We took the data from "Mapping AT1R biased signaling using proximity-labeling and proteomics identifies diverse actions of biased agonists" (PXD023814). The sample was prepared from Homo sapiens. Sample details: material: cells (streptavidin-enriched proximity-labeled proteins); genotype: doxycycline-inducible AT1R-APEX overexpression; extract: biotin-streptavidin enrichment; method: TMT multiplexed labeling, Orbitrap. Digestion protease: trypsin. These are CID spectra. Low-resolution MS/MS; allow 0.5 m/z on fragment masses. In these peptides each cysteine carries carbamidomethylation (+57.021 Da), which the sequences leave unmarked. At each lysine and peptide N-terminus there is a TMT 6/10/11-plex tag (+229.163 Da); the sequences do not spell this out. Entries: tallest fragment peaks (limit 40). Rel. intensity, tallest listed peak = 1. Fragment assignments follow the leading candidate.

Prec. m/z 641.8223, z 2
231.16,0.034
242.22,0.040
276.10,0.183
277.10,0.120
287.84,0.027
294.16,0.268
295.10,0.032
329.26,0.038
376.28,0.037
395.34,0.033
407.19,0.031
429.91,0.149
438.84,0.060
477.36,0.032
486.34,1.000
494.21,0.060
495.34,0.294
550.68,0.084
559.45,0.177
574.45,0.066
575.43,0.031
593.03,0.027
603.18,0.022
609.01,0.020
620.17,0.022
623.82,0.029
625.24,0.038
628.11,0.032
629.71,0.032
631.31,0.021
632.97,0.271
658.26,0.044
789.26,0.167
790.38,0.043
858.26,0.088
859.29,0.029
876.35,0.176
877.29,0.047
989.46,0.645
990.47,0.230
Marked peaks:
276.10 y2-H2O
294.16 y2
407.19 y3
494.21 y4
625.24 y5
632.97 parent-H2O^2
658.26 b5
789.26 b6
790.38 b6 M+1
858.26 b7-H2O
876.35 b7
877.29 b7 M+1
989.46 b8
990.47 b8 M+1
Leading candidate: EAGGNMSIQF (firm)
Chemical formula: C52[13C]4H88N13[15N]O18S | Calculated mass: 1281.6226 Da | Mass error: +5.8 ppm | Bonds covered: 4 of 9 | Protein match: Propionyl-CoA carboxylase alpha chain, mitochondrial (PCCA, P05165) | Protein positions: 620-629 | Organism: Homo sapiens | Measured neutral mass: 1281.630 Da | Peptide ends: one end was not made by the enzyme